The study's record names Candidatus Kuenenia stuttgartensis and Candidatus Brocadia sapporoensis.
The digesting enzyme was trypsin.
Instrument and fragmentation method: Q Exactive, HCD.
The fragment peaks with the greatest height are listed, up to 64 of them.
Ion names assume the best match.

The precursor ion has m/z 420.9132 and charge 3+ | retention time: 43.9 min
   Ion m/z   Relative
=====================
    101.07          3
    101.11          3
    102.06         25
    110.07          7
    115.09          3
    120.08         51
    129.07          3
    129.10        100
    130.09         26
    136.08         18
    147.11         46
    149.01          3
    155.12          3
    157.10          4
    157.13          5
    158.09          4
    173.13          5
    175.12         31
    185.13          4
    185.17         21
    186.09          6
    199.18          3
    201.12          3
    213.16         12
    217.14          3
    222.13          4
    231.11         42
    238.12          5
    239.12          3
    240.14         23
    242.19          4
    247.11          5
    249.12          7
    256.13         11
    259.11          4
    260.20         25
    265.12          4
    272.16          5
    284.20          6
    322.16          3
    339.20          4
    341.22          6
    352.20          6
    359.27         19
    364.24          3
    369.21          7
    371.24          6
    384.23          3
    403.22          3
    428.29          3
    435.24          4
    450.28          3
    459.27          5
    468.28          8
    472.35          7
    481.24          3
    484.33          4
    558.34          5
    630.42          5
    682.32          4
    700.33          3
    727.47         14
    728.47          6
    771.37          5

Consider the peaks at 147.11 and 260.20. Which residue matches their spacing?
The gap amounts to 113.09; the matching residue is leucine or isoleucine (L/I) at residue mass 113.08.

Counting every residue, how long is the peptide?
Its length is 11 residues.

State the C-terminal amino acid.
Lysine [K].

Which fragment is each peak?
{"y1 +K": 147.11, "y2 +I": 260.20, "y3 +V": 359.27, "y4 +I": 472.35, "y6 +SA": 630.42, "y7 +P": 727.47, "y7(2+)": 364.24, "y8(2+) +K": 428.29, "y1-H2O": 129.10, "y1-NH3": 130.09, "y2-H2O": 242.19, "b2-H2O": 259.11, "b6-H2O": 700.33, "b7-H2O": 771.37, "a1": 102.06, "a2": 249.12, "internal PSA-H2O": 238.12, "internal PSA": 256.13, "internal SAI": 272.16, "internal AIV": 284.20, "internal PSAI": 369.21, "internal KPSA": 384.23, "internal PSAIV": 468.28, "immonium K": 101.11, "immonium F": 120.08}

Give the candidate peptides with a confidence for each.
1. EFEKPSAIVIK (almost certain)

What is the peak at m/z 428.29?
m/z: 428.29 | Ion: y8(2+) | Description: the last 8 residues (KPSAIVIK), charge 2+